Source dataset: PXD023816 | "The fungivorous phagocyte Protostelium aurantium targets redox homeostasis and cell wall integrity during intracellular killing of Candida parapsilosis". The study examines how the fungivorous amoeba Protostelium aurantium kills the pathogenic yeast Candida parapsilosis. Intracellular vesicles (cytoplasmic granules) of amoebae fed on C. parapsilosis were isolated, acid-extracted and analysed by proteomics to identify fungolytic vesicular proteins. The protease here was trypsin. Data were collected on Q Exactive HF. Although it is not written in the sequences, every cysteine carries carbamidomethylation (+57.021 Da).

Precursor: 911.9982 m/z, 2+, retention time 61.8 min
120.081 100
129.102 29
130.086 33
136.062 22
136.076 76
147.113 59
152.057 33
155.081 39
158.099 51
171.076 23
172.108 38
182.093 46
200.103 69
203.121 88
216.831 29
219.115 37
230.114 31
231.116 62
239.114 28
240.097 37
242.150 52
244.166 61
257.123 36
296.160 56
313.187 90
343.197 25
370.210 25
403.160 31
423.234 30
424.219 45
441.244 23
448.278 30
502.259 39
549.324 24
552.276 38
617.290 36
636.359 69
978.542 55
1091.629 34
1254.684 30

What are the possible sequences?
{"QALQQYLTQISTSTIK": 0.99}

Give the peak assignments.
129.102 y(1)-H2O; 130.086 y(1)-NH3; 136.076 Y immonium; 147.113 y(1); 172.108 a(2); 182.093 b(2)-H2O; 200.103 b(2); 230.114 int. TQ; 242.150 int. LQ; 257.123 int. QQ; 296.160 b(3)-NH3; 313.187 b(3); 343.197 int. LTQ; 370.210 int. LQQ; 423.234 b(4)-H2O; 424.219 b(4)-NH3; 441.244 b(4); 448.278 y(4); 549.324 y(5); 552.276 b(5)-NH3; 636.359 y(6); 978.542 y(9); 1091.629 y(10); 1254.684 y(11)

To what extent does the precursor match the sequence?
Since the calculated m/z is 911.9991, the error works out to -1.0 ppm.

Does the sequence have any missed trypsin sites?
It has none.